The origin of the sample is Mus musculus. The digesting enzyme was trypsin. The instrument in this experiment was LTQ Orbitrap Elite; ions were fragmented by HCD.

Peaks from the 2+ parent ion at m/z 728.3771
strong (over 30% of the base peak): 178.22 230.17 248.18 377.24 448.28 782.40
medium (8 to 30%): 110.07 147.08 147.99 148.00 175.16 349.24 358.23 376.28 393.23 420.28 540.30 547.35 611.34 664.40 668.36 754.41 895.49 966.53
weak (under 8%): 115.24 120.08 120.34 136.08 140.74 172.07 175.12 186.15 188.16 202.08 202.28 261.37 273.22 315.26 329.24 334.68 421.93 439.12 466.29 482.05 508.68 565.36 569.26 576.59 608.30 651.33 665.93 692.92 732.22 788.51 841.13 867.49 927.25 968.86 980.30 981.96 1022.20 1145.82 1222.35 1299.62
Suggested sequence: [+229.1629]-YFAGNLASGGAAGA - 99%
Modified residues: a TMT 6/10/11-plex tag on the N-terminus; Formula: C62[13C]4H99N16[15N]O20; Monoisotopic mass: 1454.7357 Da; Matched intensity: 39%; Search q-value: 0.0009; Observed mass: 1454.740 Da; Specificity: one end was not made by the enzyme
Explained peaks: 120.08 F immonium, 136.08 Y immonium, 147.08 y2, 202.08 int SGG, 230.17 intact tag, 393.23 b1, 540.30 b2, 611.34 b3, 668.36 b4, 754.41 a5, 782.40 b5, 867.49 a6, 895.49 b6, 966.53 b7